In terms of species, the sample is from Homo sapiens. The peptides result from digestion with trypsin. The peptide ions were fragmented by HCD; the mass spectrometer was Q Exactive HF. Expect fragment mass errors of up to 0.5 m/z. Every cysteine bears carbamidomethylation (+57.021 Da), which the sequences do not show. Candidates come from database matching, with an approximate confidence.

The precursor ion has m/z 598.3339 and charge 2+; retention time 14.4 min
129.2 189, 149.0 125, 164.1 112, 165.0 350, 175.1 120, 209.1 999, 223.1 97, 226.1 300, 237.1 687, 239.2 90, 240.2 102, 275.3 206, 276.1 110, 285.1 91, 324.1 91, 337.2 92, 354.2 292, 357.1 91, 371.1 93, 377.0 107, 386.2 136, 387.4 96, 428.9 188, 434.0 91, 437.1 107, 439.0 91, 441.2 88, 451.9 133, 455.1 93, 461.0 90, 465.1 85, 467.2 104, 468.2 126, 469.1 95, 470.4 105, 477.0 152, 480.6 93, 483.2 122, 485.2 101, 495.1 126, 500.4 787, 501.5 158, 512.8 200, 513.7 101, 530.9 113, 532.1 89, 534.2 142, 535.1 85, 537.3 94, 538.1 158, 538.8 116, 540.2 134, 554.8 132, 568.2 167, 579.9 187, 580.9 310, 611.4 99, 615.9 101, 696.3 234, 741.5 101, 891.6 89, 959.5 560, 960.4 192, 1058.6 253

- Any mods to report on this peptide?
  No modification to report.

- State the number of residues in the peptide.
  10 residues long.

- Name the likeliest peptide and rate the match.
  * HVSMLQPQKK 99%

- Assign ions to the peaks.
  a2 209.1, b2 237.1, y2 275.3, b3 324.1, y3-NH3 386.2, b4 455.1, y4 500.4, y4 13C 501.5, b5 568.2, b6 696.3, y6 741.5, y8 959.5, y8 13C 960.4, y9 1058.6